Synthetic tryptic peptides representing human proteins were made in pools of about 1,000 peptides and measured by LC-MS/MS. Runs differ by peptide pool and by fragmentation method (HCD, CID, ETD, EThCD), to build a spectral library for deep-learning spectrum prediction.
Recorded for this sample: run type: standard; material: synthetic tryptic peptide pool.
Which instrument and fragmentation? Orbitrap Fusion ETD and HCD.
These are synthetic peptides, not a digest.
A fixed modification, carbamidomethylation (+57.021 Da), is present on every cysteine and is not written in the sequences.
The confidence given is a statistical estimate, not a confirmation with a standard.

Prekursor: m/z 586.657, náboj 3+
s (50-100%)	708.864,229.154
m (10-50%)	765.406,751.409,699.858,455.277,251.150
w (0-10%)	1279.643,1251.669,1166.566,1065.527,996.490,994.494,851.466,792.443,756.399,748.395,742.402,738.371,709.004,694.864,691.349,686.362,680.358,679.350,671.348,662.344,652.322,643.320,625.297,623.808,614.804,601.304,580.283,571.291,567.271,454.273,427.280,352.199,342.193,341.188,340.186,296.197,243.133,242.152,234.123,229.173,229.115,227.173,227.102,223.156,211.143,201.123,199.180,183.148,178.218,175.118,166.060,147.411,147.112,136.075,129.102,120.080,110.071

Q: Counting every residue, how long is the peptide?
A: 17 residues in total.

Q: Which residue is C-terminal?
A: Leucine or isoleucine (L/I)

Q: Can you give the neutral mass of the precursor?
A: Subtract 1.00728 from the m/z and multiply the result by 3: 1756.949 Da.

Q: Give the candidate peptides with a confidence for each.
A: LHTASDLLGNHSLGLPL 0.99

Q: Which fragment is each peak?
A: {"y2 +PL": 229.154, "b2 +LH": 251.150, "b3 +T": 352.199, "b6 +ASD": 625.297, "b7 +L": 738.371, "b8 +L": 851.466, "b11^2 +GNH": 580.283, "b12^2 +S": 623.808, "b13^2 +L": 680.358, "b14^2 +G": 708.864, "b15^2 +L": 765.406, "y2-H2O": 211.143, "y14-H2O^2": 694.864, "b11-H2O^2": 571.291, "b12-H2O^2": 614.804, "b13-H2O^2": 671.348, "b14-H2O^2": 699.858, "b15-H2O^2": 756.399, "a2": 223.156, "int LL-CO": 199.180, "int SL": 201.123, "int LL": 227.173, "int DL": 229.115, "immonium H": 110.071}

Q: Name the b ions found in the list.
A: b2, b3, b6, b7, b8, b11, b12, b13, b14 and b15.

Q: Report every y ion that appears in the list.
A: y2.

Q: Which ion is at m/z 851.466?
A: m/z 851.466 corresponds to b8, i.e. the first 8 residues (LHTASDLL), charge 1+.